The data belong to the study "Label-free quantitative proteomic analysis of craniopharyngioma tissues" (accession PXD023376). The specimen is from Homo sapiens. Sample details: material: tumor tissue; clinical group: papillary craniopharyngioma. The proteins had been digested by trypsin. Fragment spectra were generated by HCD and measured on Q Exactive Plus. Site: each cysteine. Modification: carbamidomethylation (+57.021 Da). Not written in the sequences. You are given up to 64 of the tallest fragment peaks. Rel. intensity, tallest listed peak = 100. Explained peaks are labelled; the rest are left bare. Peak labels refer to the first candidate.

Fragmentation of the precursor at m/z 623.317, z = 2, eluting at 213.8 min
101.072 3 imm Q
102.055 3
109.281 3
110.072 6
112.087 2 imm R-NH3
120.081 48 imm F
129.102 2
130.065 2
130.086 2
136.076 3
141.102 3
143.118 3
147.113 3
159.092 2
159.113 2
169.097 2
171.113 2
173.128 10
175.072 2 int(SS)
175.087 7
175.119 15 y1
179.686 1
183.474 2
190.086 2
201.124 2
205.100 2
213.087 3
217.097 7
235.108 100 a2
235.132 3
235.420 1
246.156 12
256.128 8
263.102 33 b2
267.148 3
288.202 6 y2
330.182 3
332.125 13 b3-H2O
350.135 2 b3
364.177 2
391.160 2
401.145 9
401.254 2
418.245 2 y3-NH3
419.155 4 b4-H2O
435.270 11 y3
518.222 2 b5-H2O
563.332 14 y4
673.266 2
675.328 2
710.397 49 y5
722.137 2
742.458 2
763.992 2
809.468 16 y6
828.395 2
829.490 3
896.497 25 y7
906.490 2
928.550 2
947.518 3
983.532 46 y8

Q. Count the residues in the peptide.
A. The peptide is 10 residues long.

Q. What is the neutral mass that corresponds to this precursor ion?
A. The m/z less the proton mass (1.00728), all multiplied by 2, is 1244.619 Da.

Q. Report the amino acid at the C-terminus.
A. R (arginine).

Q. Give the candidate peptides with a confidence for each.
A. DFSSVFQFLR - very high, 99%

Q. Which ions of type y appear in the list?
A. y1, y2, y3, y4, y5, y6, y7 and y8.

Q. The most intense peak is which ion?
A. m/z 235.108 is due to a2, that is, the first 2 residues (DF), charge 1+, minus CO.